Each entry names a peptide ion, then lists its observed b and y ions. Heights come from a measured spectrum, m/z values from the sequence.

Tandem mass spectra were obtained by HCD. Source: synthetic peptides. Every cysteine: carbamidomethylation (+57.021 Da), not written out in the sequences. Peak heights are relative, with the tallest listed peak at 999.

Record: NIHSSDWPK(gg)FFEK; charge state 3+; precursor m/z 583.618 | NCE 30
- peak_mz=147.113, y=270, id=y1
- peak_mz=228.134, y=70, id=b2
- peak_mz=276.155, y=100, id=y2
- peak_mz=365.193, y=200, id=b3
- peak_mz=420.685, y=50, id=b7++
- peak_mz=423.224, y=170, id=y3
- peak_mz=452.225, y=70, id=b4
- peak_mz=455.245, y=999, id=y6++
- peak_mz=548.285, y=140, id=y7++
- peak_mz=570.292, y=410, id=y4
- peak_mz=654.284, y=769, id=b6
- peak_mz=761.360, y=170, id=y11++
- peak_mz=812.430, y=330, id=y5
- peak_mz=817.902, y=70, id=y12++
- peak_mz=840.363, y=360, id=b7
- peak_mz=909.483, y=829, id=y6

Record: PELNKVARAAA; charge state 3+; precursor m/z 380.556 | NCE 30
- peak_mz=161.092, y=20, id=y2
- peak_mz=227.103, y=230, id=b2
- peak_mz=279.672, y=10, id=y6++
- peak_mz=340.187, y=100, id=b3
- peak_mz=341.200, y=60, id=b6++
- peak_mz=343.719, y=30, id=y7++
- peak_mz=388.230, y=140, id=y4
- peak_mz=400.741, y=50, id=y8++
- peak_mz=454.230, y=70, id=b4
- peak_mz=454.769, y=20, id=b8++
- peak_mz=457.283, y=40, id=y9++
- peak_mz=459.267, y=999, id=y5
- peak_mz=521.804, y=100, id=y10++
- peak_mz=558.336, y=460, id=y6
- peak_mz=582.325, y=60, id=b5
- peak_mz=686.431, y=80, id=y7
- peak_mz=800.474, y=70, id=y8

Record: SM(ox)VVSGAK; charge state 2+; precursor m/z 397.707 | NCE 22
- peak_mz=147.113, y=40, id=y1
- peak_mz=235.075, y=440, id=b2
- peak_mz=275.171, y=40, id=y3
- peak_mz=334.143, y=130, id=b3
- peak_mz=354.191, y=110, id=y7++
- peak_mz=362.203, y=160, id=y4
- peak_mz=433.212, y=30, id=b4
- peak_mz=461.272, y=330, id=y5
- peak_mz=560.340, y=999, id=y6
- peak_mz=707.376, y=20, id=y7

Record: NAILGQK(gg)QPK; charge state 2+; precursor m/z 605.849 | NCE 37
- peak_mz=147.113, y=40, id=y1
- peak_mz=186.087, y=999, id=b2
- peak_mz=244.166, y=250, id=y2
- peak_mz=299.171, y=889, id=b3
- peak_mz=371.714, y=20, id=y5++
- peak_mz=372.224, y=110, id=y3
- peak_mz=400.225, y=30, id=y6++
- peak_mz=412.255, y=30, id=b4
- peak_mz=456.767, y=60, id=y7++
- peak_mz=513.309, y=20, id=y8++
- peak_mz=597.336, y=20, id=b6
- peak_mz=614.362, y=200, id=y4
- peak_mz=742.421, y=110, id=y5
- peak_mz=799.442, y=869, id=y6
- peak_mz=912.526, y=799, id=y7
- peak_mz=1025.610, y=150, id=y8
- peak_mz=1096.647, y=10, id=y9

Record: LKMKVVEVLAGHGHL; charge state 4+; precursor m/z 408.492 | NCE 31
- peak_mz=132.102, y=320, id=y1
- peak_mz=232.124, y=170, id=y4++
- peak_mz=242.186, y=170, id=b2
- peak_mz=260.635, y=140, id=y5++
- peak_mz=269.161, y=220, id=y2
- peak_mz=296.154, y=310, id=y6++
- peak_mz=300.699, y=70, id=b5++
- peak_mz=326.182, y=330, id=y3
- peak_mz=344.526, y=20, id=y10+++
- peak_mz=350.233, y=80, id=b6++
- peak_mz=352.696, y=320, id=y7++
- peak_mz=373.227, y=80, id=b3
- peak_mz=402.230, y=170, id=y8++
- peak_mz=414.754, y=80, id=b7++
- peak_mz=420.247, y=60, id=y12+++
- peak_mz=463.241, y=190, id=y4
- peak_mz=463.927, y=130, id=y13+++
- peak_mz=466.751, y=140, id=y9++
- peak_mz=500.622, y=40, id=b14+++
- peak_mz=501.322, y=60, id=b4
- peak_mz=506.626, y=170, id=y14+++
- peak_mz=516.285, y=130, id=y10++
- peak_mz=520.263, y=569, id=y5
- peak_mz=565.819, y=90, id=y11++
- peak_mz=591.300, y=999, id=y6
- peak_mz=600.390, y=130, id=b5
- peak_mz=629.867, y=90, id=y12++
- peak_mz=653.389, y=50, id=b12++
- peak_mz=695.387, y=30, id=y13++
- peak_mz=699.459, y=70, id=b6
- peak_mz=704.384, y=519, id=y7
- peak_mz=803.452, y=160, id=y8
- peak_mz=828.501, y=110, id=b7
- peak_mz=927.570, y=70, id=b8
- peak_mz=932.495, y=120, id=y9
- peak_mz=1031.563, y=50, id=y10

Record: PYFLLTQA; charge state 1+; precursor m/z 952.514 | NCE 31
- peak_mz=218.114, y=70, id=y2
- peak_mz=261.123, y=480, id=b2
- peak_mz=319.161, y=60, id=y3
- peak_mz=408.192, y=999, id=b3
- peak_mz=521.276, y=569, id=b4
- peak_mz=634.360, y=190, id=b5
- peak_mz=735.408, y=70, id=b6

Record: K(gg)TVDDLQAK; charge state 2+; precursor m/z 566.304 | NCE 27
- peak_mz=147.113, y=220, id=y1
- peak_mz=218.150, y=290, id=y2
- peak_mz=230.150, y=30, id=y4++
- peak_mz=344.193, y=280, id=b2
- peak_mz=346.208, y=110, id=y3
- peak_mz=393.703, y=20, id=b6++
- peak_mz=443.261, y=200, id=b3
- peak_mz=445.235, y=20, id=y8++
- peak_mz=457.733, y=20, id=b7++
- peak_mz=459.293, y=250, id=y4
- peak_mz=493.251, y=10, id=b8++
- peak_mz=558.288, y=130, id=b4
- peak_mz=574.320, y=190, id=y5
- peak_mz=673.315, y=170, id=b5
- peak_mz=689.346, y=490, id=y6
- peak_mz=786.399, y=110, id=b6
- peak_mz=788.415, y=999, id=y7
- peak_mz=889.463, y=519, id=y8
- peak_mz=914.458, y=150, id=b7
- peak_mz=985.495, y=110, id=b8

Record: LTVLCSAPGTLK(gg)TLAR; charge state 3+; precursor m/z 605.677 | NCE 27
- peak_mz=175.119, y=60, id=y1
- peak_mz=215.139, y=320, id=b2
- peak_mz=246.156, y=80, id=y2
- peak_mz=314.207, y=120, id=b3
- peak_mz=351.716, y=40, id=y5++
- peak_mz=359.240, y=50, id=y3
- peak_mz=408.259, y=70, id=y6++
- peak_mz=427.292, y=70, id=b4
- peak_mz=458.782, y=30, id=y7++
- peak_mz=460.288, y=170, id=y4
- peak_mz=535.819, y=999, id=y9++
- peak_mz=571.338, y=210, id=y10++
- peak_mz=587.322, y=40, id=b5
- peak_mz=614.854, y=150, id=y11++
- peak_mz=674.354, y=50, id=b6
- peak_mz=694.869, y=659, id=y12++
- peak_mz=702.426, y=180, id=y5
- peak_mz=745.391, y=40, id=b7
- peak_mz=751.411, y=569, id=y13++
- peak_mz=800.946, y=310, id=y14++
- peak_mz=815.510, y=90, id=y6
- peak_mz=842.444, y=50, id=b8
- peak_mz=851.469, y=160, id=y15++
- peak_mz=916.557, y=50, id=y7
- peak_mz=973.579, y=80, id=y8
- peak_mz=1000.513, y=40, id=b10
- peak_mz=1070.632, y=889, id=y9
- peak_mz=1141.669, y=100, id=y10
- peak_mz=1228.701, y=140, id=y11

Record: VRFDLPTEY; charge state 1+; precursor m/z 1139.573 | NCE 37
- peak_mz=182.081, y=10, id=y1
- peak_mz=256.177, y=130, id=b2
- peak_mz=311.124, y=20, id=y2
- peak_mz=403.245, y=30, id=b3
- peak_mz=412.171, y=30, id=y3
- peak_mz=509.224, y=130, id=y4
- peak_mz=518.272, y=999, id=b4
- peak_mz=622.308, y=10, id=y5
- peak_mz=631.356, y=110, id=b5
- peak_mz=958.499, y=40, id=b8

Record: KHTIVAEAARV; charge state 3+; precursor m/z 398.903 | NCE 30
- peak_mz=118.086, y=20, id=y1
- peak_mz=184.108, y=10, id=b3++
- peak_mz=208.634, y=30, id=y4++
- peak_mz=240.650, y=30, id=b4++
- peak_mz=266.161, y=200, id=b2
- peak_mz=274.187, y=80, id=y2
- peak_mz=290.184, y=40, id=b5++
- peak_mz=308.674, y=10, id=y6++
- peak_mz=325.703, y=20, id=b6++
- peak_mz=345.224, y=310, id=y3
- peak_mz=367.209, y=170, id=b3
- peak_mz=390.224, y=20, id=b7++
- peak_mz=416.262, y=999, id=y4
- peak_mz=480.293, y=260, id=b4
- peak_mz=545.304, y=799, id=y5
- peak_mz=579.361, y=90, id=b5
- peak_mz=616.341, y=959, id=y6
- peak_mz=650.398, y=70, id=b6
- peak_mz=715.410, y=100, id=y7
- peak_mz=779.441, y=20, id=b7